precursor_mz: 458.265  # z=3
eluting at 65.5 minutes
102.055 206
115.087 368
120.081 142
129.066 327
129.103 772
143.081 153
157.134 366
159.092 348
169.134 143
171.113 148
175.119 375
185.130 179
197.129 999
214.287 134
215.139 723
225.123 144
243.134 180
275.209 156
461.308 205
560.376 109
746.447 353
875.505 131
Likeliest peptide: EIAALEWVSVKK, very high
Calculated monoisotopic mass: 1371.7762 Da
Backbone bonds with an ion: 6 of 11
Annotation: 129.103 (y1-H2O) | 215.139 (a2) | 746.447 (y6) | 159.092 (imm. W) | 102.055 (a1) | 461.308 (y4) | 243.134 (b2) | 275.209 (y2) | 225.123 (b2-H2O) | 875.505 (y7) | 560.376 (y5)

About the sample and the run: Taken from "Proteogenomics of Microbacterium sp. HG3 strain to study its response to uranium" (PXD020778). The analysed material came from Microbacterium sp. Sample conditions: strain: HG3. The peptides come from proteins digested with trypsin. The mass spectrometer used for acquisition was Q Exactive HF.